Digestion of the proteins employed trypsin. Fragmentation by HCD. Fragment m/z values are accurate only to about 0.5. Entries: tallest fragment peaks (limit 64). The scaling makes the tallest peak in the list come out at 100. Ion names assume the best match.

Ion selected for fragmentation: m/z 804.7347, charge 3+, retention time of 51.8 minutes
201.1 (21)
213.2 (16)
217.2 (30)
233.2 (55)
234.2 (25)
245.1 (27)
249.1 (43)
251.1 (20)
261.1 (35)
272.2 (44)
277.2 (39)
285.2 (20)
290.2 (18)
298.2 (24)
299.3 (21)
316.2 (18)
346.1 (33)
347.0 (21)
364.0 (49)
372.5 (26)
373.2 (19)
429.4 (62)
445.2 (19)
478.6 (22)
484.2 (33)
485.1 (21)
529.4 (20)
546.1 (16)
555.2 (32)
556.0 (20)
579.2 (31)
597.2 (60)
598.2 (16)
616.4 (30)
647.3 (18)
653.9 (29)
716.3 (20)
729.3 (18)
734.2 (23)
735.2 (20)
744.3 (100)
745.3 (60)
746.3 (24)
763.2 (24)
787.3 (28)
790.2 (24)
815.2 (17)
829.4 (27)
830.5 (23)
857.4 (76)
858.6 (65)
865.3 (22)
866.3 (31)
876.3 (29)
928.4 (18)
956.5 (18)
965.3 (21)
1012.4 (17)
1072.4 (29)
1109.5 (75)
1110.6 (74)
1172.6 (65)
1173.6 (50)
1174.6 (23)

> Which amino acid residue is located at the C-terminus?
Lysine, i.e. K.

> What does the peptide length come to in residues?
Residue count: 21.

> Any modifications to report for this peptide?
None to report.

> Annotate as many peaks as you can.
484.2 y(4) | 647.3 y(5) +Y | 734.2 y(6) +S | 865.3 y(7) +M | 1012.4 y(8) +F | 1109.5 y(9) +P | 555.2 y(9)^2 | 729.3 y(12)^2 +TDM | 285.2 b(3) +RGA | 597.2 b(6) +PNT | 744.3 b(7) +F | 372.5 b(7)^2 | 857.4 b(8) +I | 429.4 b(8)^2 | 956.5 b(9) +V | 478.6 b(9)^2 | 529.4 b(10)^2 +T | 1172.6 b(11) +D | 579.2 b(6)-18 | 829.4 a(8) | 928.4 a(9) | 598.2 b(6) isotope | 745.3 b(7) isotope | 1173.6 b(11) isotope

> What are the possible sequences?
#1 RGAPNTFIVTDMPFMSYHLSK, probability 99%

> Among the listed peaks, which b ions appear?
b3, b6, b7, b8, b9, b10 and b11.

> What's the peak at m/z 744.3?
mz=744.3; ion=b(7); description=the first 7 residues (RGAPNTF), charge 1+

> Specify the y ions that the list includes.
y4, y5, y6, y7, y8, y9 and y12.